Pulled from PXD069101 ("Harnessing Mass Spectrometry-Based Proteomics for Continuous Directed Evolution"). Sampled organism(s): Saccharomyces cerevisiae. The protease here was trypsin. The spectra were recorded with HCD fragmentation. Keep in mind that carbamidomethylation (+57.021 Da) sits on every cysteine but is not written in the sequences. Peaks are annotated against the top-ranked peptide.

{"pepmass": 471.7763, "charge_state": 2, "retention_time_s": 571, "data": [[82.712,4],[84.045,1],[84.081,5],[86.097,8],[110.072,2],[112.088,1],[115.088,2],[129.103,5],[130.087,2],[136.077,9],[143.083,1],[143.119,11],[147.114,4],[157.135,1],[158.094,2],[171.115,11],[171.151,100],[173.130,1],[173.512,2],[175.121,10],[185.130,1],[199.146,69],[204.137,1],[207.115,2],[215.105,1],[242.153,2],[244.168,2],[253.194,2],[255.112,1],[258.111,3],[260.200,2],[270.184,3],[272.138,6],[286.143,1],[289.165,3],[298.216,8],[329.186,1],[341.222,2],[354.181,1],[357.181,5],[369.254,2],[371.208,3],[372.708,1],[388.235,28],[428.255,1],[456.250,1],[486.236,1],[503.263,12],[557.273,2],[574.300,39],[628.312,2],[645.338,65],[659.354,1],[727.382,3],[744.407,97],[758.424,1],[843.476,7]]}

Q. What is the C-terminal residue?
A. Arginine, i.e. R.

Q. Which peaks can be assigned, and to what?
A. 112.09 imm(R-NH3) | 115.09 AA-CO internal | 143.08 AA internal | 143.12 VA-CO internal | 158.09 y1-NH3 | 171.12 VA internal | 171.15 a2 | 175.12 y1 | 199.15 b2 | 215.11 DV internal | 242.15 VAA internal | 258.11 AAD internal | 270.18 VVA internal | 272.14 y2-NH3 | 286.14 ADV internal | 289.17 y2 | 298.22 b3 | 341.22 VVAA internal | 357.18 VAAD internal | 369.25 b4 | 371.21 y3-NH3 | 372.71 y7(2+) | 388.24 y3 | 486.24 y4-NH3 | 503.26 y4 | 557.27 y5-NH3 | 574.30 y5 | 628.31 y6-NH3 | 645.34 y6 | 727.38 y7-NH3 | 744.41 y7 | 843.48 y8

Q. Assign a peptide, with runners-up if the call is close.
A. VVVAADVNR
Probability correct: 99%